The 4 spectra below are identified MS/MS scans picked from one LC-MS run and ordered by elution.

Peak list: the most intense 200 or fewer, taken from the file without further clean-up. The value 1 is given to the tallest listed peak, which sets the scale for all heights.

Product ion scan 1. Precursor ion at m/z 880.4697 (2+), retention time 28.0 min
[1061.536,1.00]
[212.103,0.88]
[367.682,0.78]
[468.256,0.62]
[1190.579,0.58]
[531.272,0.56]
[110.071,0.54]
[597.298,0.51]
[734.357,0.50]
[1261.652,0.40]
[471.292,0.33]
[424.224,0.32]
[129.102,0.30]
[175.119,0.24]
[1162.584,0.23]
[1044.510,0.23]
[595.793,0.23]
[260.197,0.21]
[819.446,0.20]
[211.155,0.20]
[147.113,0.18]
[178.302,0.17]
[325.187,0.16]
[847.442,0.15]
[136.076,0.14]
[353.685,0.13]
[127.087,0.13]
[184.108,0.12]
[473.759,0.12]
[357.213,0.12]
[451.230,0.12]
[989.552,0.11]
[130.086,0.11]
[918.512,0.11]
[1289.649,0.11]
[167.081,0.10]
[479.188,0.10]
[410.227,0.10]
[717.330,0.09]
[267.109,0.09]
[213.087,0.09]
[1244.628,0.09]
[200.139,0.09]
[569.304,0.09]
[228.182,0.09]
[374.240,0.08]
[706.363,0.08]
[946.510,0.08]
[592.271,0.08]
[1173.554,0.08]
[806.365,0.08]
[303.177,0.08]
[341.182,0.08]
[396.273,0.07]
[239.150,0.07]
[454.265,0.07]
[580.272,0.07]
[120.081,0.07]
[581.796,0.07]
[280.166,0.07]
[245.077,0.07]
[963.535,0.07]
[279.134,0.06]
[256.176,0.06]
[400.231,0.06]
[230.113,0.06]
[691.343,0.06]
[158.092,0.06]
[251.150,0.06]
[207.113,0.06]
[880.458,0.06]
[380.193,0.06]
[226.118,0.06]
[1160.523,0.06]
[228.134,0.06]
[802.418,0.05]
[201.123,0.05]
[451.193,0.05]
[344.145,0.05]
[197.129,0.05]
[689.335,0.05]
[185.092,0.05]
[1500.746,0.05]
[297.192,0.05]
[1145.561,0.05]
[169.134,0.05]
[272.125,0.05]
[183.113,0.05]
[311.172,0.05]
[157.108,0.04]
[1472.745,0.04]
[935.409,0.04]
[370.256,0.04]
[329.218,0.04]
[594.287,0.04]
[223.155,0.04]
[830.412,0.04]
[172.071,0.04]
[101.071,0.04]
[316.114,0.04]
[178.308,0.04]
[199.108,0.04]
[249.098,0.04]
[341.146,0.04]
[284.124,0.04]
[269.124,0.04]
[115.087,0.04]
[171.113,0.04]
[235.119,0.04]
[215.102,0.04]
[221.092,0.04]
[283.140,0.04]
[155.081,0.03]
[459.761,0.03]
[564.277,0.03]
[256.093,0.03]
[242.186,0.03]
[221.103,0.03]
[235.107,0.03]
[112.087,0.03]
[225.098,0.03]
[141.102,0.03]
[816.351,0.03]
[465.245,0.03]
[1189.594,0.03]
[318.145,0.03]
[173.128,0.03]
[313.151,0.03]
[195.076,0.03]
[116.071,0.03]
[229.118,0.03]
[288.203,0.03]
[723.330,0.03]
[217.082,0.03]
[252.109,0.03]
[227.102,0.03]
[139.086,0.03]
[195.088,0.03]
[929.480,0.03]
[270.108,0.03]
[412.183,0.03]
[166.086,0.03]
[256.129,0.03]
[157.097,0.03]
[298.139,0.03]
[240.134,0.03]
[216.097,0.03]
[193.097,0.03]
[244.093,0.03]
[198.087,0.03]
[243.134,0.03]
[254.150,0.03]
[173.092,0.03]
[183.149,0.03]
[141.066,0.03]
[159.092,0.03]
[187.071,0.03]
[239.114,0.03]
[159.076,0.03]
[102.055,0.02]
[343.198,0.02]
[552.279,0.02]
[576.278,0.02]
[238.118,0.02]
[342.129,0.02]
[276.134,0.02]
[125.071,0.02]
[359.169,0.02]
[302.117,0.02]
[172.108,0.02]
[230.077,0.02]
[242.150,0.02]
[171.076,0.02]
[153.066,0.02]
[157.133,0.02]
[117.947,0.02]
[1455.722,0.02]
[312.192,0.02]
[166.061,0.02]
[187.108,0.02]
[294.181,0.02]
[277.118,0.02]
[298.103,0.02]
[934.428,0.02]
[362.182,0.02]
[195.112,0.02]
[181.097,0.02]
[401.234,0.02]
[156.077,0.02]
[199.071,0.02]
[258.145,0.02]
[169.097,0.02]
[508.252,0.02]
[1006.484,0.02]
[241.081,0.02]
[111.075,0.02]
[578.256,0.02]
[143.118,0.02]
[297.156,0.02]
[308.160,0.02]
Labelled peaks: 102.055 -> Imm-E, 110.071 -> Imm-H, 111.075 -> Imm-H isotope, 112.087 -> Imm-R-17, 129.102 -> y1-18, 130.086 -> y1-17, 147.113 -> y1, 169.134 -> int VP-28, 184.108 -> int PN-28, 185.092 -> int PD-28, 187.108 -> int VD-28, 197.129 -> int VP, 200.139 -> int NI-28, 201.123 -> int EV-28, 212.103 -> int PN, 213.087 -> int PD, 215.102 -> int VD, 217.082 -> int DE-28, 223.155 -> int HI-28, 228.134 -> int NI, 228.182 -> a2, 229.118 -> int EV, 239.114 -> int EH-28, 239.150 -> b2-17, 242.186 -> y2-18, 245.077 -> int DE, 249.098 -> int EH-18, 251.150 -> int HI, 256.176 -> b2, 260.197 -> y2, 267.109 -> int EH, 311.172 -> int VPN, 325.187 -> int PNI, 342.129 -> int PDE, 344.145 -> int VDE, 357.213 -> y3-17, 362.182 -> int EHI-18, 374.240 -> y3, 380.193 -> int EHI, 424.224 -> b7^2, 451.230 -> b4-17, 454.265 -> y4-17, 465.245 -> b8-17^2, 468.256 -> b4, 471.292 -> y4, 473.759 -> b8^2, 479.188 -> int PDEH, 531.272 -> b9^2, 569.304 -> a5, 580.272 -> b5-17, 592.271 -> int PDEHI, 595.793 -> b10^2, 597.298 -> b5, 691.343 -> int PDEHIV, 706.363 -> a6, 717.330 -> b6-17, 734.357 -> b6, 802.418 -> y14^2, 819.446 -> a7, 830.412 -> b7-17, 847.442 -> b7, 918.512 -> a8, 929.480 -> b8-17, 946.510 -> b8, 1044.510 -> b9-17, 1061.536 -> b9, 1162.584 -> a10, 1173.554 -> b10-17, 1190.579 -> b10, 1261.652 -> a11, 1289.649 -> b11, 1472.745 -> a13, 1500.746 -> b13
Peptide matches: {"RVPDEHIVDEVPNIK": 0.99}
Modified residues: none; Calculated mass: 1758.9264 Da; Mass error: -0.9 ppm

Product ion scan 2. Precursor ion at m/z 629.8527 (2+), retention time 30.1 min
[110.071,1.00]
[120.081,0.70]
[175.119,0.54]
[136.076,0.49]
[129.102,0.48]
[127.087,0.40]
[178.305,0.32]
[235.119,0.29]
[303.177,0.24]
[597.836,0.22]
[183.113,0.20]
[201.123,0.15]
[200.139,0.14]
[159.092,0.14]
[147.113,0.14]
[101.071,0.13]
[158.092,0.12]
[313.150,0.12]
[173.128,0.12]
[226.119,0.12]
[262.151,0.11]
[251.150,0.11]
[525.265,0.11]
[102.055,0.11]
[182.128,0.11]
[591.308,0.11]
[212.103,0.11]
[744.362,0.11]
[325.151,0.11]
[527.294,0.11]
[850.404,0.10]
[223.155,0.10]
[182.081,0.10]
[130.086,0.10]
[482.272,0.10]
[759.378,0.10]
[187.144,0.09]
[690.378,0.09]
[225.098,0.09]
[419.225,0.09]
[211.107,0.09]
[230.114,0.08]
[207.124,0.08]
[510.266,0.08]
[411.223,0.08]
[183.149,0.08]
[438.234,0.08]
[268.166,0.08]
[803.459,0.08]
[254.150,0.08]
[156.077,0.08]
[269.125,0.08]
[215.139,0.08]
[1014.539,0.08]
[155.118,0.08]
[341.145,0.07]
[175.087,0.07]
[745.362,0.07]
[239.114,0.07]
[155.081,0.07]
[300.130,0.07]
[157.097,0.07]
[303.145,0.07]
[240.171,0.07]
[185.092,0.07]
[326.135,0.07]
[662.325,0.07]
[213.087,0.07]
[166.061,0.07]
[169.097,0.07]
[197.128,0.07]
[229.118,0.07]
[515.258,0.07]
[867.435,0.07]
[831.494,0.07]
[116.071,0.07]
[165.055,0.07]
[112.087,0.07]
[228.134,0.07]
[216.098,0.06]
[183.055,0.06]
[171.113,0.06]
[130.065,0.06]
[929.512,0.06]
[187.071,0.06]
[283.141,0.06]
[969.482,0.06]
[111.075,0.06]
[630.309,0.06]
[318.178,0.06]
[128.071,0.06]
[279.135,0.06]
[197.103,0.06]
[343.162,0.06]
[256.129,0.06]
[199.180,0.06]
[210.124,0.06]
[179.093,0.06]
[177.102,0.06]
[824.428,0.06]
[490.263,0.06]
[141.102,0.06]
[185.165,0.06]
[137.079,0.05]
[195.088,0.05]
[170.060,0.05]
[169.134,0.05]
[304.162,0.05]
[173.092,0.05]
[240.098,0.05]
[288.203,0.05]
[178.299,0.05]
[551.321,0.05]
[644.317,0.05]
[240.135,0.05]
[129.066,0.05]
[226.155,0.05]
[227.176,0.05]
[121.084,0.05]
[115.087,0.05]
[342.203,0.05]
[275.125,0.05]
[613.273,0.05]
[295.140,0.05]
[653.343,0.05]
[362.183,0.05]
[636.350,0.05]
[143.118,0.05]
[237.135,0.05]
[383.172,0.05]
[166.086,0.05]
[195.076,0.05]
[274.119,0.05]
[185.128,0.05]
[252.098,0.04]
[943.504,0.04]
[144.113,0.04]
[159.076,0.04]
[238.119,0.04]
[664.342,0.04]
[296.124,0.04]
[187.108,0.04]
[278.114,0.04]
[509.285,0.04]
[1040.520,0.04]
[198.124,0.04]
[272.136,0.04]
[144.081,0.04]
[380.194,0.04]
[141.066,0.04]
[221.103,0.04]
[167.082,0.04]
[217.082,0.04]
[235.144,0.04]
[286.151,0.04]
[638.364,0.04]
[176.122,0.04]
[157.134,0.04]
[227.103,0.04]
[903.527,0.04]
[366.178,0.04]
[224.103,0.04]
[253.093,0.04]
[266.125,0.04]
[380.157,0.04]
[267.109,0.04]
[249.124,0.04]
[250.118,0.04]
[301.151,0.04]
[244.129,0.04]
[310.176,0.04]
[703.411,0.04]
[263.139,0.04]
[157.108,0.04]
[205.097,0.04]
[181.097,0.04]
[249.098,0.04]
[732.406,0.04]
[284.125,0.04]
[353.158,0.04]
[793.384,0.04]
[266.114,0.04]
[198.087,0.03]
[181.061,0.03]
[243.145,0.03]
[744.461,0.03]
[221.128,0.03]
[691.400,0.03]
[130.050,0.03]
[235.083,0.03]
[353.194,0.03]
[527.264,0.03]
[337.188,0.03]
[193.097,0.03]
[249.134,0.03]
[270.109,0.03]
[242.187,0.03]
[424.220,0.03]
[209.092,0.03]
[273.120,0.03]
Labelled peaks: 101.071 -> a1, 129.102 -> y1-18, 130.086 -> y1-17, 147.113 -> y1, 200.139 -> a2, 210.124 -> b2-18, 211.107 -> b2-17, 228.134 -> b2, 243.145 -> y2-18, 244.129 -> y2-17, 301.151 -> y3-17, 318.178 -> y3, 325.151 -> b3-18, 326.135 -> b3-17, 343.162 -> b3, 419.225 -> y4, 438.234 -> b4-18, 490.263 -> y5, 551.321 -> b5-18, 591.308 -> y6, 690.378 -> y7, 803.459 -> y8, 1014.539 -> y10-17
Peptide matches: {"QVDILVTATGNK": 0.90}
Modified residues: none; Calculated mass: 1257.6929 Da; Mass error: -1.6 ppm; From protein: Adenosylhomocysteinase (O3P69_002437, A0AAW0UKG0)

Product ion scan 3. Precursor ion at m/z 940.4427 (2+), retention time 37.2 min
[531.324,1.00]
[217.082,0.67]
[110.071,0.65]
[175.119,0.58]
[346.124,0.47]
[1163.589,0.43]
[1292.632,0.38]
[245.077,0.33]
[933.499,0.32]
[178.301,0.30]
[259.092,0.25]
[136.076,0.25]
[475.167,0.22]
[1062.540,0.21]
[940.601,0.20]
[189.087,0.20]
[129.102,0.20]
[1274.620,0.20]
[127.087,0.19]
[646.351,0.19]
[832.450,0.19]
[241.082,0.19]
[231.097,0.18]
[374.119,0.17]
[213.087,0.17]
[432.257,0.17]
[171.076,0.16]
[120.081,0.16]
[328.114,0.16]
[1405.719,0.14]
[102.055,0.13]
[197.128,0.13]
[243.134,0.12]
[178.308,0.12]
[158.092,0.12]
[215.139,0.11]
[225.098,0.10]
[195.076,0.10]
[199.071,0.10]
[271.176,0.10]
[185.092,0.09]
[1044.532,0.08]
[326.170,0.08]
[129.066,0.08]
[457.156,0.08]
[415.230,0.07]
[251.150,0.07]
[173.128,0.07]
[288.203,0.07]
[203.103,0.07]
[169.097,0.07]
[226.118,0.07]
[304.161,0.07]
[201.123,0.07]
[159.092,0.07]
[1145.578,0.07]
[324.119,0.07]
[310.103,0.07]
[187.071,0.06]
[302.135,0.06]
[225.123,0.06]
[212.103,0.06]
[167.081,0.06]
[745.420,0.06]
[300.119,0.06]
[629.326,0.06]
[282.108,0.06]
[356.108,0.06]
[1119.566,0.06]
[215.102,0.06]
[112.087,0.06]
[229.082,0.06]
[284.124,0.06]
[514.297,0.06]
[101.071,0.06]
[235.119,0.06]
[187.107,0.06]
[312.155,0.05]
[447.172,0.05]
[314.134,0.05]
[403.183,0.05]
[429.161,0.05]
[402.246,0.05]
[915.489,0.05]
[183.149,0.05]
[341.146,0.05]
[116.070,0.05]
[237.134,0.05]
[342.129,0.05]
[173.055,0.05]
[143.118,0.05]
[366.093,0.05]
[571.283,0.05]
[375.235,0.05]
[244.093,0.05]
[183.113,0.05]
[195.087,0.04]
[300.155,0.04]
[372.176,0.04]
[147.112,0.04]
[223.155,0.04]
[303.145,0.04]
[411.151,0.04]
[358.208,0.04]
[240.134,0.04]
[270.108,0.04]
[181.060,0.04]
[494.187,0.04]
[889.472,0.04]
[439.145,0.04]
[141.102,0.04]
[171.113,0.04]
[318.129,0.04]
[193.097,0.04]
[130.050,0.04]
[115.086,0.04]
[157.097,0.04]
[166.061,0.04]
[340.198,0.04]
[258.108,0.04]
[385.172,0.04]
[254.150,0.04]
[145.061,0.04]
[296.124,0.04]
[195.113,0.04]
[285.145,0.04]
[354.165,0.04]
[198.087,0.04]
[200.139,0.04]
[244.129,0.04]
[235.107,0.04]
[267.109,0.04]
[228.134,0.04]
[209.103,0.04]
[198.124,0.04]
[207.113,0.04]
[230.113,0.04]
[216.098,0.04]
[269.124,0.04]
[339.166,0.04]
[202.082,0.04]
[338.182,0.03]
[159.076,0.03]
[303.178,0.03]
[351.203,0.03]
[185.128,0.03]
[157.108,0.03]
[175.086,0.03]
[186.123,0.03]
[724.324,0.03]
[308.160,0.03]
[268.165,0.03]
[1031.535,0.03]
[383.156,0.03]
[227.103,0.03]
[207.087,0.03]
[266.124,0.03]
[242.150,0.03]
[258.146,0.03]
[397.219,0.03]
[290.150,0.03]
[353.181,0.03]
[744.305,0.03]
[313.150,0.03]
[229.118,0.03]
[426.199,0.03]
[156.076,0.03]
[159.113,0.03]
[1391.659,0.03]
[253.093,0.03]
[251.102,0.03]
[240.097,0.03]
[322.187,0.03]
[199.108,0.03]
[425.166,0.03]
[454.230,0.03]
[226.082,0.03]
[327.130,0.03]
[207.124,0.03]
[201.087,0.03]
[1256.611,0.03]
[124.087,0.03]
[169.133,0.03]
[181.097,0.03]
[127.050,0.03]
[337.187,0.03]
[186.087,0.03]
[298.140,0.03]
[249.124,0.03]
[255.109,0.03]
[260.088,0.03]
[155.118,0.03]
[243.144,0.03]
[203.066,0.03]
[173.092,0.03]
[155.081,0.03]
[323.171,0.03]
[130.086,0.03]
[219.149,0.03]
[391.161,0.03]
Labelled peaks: 102.055 -> Imm-E, 112.087 -> Imm-R-17, 127.050 -> int GS-18, 129.102 -> int VG-28, 145.061 -> int GS, 157.097 -> int VG, 157.108 -> y1-18, 158.092 -> y1-17, 159.113 -> int SV-28, 169.097 -> int SV-18, 173.128 -> int SL-28, 175.119 -> y1, 183.113 -> int SL-18, 187.107 -> int SV, 189.087 -> a2, 199.071 -> b2-18, 201.123 -> int SL, 203.103 -> int ET-28, 213.087 -> int ET-18, 215.102 -> int VD, 215.139 -> int EI-28, 217.082 -> b2, 225.123 -> int EI-18, 226.118 -> int VGS-18, 231.097 -> int ET, 240.134 -> int GSL-18, 241.082 -> int EE-18, 243.134 -> int EI, 244.129 -> int VGS, 245.077 -> int DE, 258.146 -> int GSL, 259.092 -> int EE, 271.176 -> y2-17, 284.124 -> int SVD-18, 288.203 -> y2, 302.135 -> int SVD, 318.129 -> a3, 328.114 -> b3-18, 346.124 -> b3, 354.165 -> int EEI-18, 356.108 -> int DEE-18, 358.208 -> y3-17, 372.176 -> int EEI, 374.119 -> int DEE, 375.235 -> y3, 403.183 -> int TSVD, 415.230 -> y4-17, 432.257 -> y4, 447.172 -> a4, 457.156 -> b4-18, 475.167 -> b4, 514.297 -> y5-17, 531.324 -> y5, 629.326 -> y6-17, 646.351 -> y6, 745.420 -> y7, 832.450 -> y8, 915.489 -> y9-18, 933.499 -> y9, 1044.532 -> y10-18, 1062.540 -> y10, 1145.578 -> y11-18, 1163.589 -> y11, 1274.620 -> y12-18, 1292.632 -> y12, 1405.719 -> y13
Peptide matches: {"TDEEIETETSVDVGSLR": 0.99}
Modified residues: none; Calculated mass: 1878.8694 Da; Mass error: +0.7 ppm; From protein: Cytochrome b-c1 complex subunit Rieske, mitochondrial (O3P69_016937, A0AAW0TUF3)

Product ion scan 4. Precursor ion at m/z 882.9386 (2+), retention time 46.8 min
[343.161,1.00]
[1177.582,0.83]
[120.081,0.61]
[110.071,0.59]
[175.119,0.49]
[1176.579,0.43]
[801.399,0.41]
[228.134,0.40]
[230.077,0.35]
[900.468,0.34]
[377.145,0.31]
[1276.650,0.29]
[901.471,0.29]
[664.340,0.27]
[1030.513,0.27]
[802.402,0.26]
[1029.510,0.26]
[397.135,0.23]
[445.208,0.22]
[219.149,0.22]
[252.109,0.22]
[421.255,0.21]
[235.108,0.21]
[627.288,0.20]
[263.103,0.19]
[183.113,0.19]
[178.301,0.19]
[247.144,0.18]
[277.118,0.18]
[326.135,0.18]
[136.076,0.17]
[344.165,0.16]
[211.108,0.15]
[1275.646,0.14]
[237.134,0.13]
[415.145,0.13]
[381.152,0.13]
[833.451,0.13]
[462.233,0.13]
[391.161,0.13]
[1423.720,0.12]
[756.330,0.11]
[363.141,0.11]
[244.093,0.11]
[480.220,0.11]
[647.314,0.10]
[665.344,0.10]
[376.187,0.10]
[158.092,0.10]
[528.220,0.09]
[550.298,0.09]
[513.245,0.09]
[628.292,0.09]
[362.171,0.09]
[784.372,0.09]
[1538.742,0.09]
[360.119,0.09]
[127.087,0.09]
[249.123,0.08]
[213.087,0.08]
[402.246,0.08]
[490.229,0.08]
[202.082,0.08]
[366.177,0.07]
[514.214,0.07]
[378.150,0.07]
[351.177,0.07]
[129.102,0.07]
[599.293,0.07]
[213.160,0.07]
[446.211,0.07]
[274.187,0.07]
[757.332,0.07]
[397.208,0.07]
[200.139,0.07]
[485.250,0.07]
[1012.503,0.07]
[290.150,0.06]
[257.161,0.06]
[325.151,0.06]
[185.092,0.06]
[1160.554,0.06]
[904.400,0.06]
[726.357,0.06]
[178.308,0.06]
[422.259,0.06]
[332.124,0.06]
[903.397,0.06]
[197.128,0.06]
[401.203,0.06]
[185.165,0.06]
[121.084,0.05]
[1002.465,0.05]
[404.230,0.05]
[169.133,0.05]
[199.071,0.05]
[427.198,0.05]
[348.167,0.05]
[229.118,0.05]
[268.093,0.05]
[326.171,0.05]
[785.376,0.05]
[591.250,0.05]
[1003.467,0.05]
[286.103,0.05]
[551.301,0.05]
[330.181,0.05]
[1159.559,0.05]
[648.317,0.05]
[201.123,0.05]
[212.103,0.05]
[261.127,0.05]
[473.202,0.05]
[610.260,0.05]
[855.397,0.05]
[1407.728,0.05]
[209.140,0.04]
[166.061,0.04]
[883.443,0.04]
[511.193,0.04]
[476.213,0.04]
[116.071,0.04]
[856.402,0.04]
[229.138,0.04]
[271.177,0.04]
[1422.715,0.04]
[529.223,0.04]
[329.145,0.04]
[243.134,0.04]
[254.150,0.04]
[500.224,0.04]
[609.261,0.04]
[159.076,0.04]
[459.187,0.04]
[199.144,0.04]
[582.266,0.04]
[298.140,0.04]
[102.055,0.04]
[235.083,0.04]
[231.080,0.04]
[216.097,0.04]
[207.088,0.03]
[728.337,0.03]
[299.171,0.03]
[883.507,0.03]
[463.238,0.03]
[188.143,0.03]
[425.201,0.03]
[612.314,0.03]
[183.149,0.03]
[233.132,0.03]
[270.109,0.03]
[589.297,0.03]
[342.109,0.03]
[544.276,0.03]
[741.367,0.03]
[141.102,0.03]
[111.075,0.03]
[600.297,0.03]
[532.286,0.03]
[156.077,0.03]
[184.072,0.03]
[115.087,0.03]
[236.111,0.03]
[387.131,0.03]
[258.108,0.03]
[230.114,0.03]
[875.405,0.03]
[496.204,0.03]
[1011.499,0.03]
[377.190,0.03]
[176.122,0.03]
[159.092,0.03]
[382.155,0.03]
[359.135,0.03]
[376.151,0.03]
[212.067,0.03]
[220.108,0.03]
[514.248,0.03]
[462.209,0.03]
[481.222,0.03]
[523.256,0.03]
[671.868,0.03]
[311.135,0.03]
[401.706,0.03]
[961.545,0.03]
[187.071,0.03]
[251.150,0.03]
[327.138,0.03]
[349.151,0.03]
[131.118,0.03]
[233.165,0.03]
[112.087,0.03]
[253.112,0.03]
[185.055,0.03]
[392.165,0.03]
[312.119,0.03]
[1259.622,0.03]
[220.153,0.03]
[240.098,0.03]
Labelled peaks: 102.055 -> Imm-E, 110.071 -> Imm-H, 111.075 -> Imm-H isotope, 112.087 -> Imm-R-17, 120.081 -> Imm-F, 121.084 -> Imm-F isotope, 158.092 -> y1-17, 175.119 -> y1, 176.122 -> y1 isotope, 200.139 -> a2, 201.123 -> int EV-28, 202.082 -> int ND-28, 209.140 -> int VH-28, 211.108 -> b2-17, 216.097 -> int NE-28, 219.149 -> int FV-28, 220.153 -> int FV-28 isotope, 228.134 -> b2, 229.118 -> int EV, 229.138 -> b2 isotope, 230.077 -> int ND, 231.080 -> int ND isotope, 235.108 -> int DF-28, 236.111 -> int DF-28 isotope, 237.134 -> int VH, 244.093 -> int NE, 247.144 -> int FV, 249.123 -> int FE-28, 252.109 -> int HN, 253.112 -> int HN isotope, 257.161 -> y2-17, 263.103 -> int DF, 274.187 -> y2, 277.118 -> int FE, 325.151 -> b3-18, 326.135 -> b3-17, 327.138 -> b3-17 isotope, 343.161 -> b3, 344.165 -> b3 isotope, 348.167 -> int EVH-18, 351.177 -> int VHN, 362.171 -> int DFV, 363.141 -> int HNE-18, 366.177 -> int EVH, 376.187 -> int VFE, 377.145 -> int NDF, 377.190 -> int VFE isotope, 378.150 -> int NDF isotope, 381.152 -> int HNE, 382.155 -> int HNE isotope, 391.161 -> int NEF, 392.165 -> int NEF isotope, 404.230 -> y3-17, 421.255 -> y3, 422.259 -> y3 isotope, 462.233 -> a4, 463.238 -> a4 isotope, 473.202 -> b4-17, 476.213 -> int NDFV, 480.220 -> int EVHN, 481.222 -> int EVHN isotope, 490.229 -> b4, 513.245 -> int FEVH, 514.248 -> int FEVH isotope, 523.256 -> int FVFE, 528.220 -> int HNEF, 529.223 -> int HNEF isotope, 532.286 -> y4-18, 550.298 -> y4, 551.301 -> y4 isotope, 589.297 -> b5, 599.293 -> b10-18^2, 647.314 -> y5-17, 648.317 -> y5-17 isotope, 664.340 -> y5, 665.344 -> y5 isotope, 784.372 -> y6-17, 785.376 -> y6-17 isotope, 801.399 -> y6, 802.402 -> y6 isotope, 900.468 -> y7, 901.471 -> y7 isotope, 1011.499 -> y8-18, 1029.510 -> y8, 1030.513 -> y8 isotope, 1159.559 -> y9-17, 1160.554 -> y9-17 isotope, 1176.579 -> y9, 1275.646 -> y10, 1422.715 -> y11
Peptide matches: {"LNDFVFEVHNEFVR": 0.99}
Modified residues: none; Calculated mass: 1763.8631 Da; Mass error: -0.3 ppm

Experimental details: Source organism: Scylla paramamosain. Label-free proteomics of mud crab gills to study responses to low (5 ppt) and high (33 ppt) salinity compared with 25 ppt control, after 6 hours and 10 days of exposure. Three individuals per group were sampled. The protein sample was treated with trypsin for digestion. MS/MS on Orbitrap Fusion Lumos, fragmentation by HCD.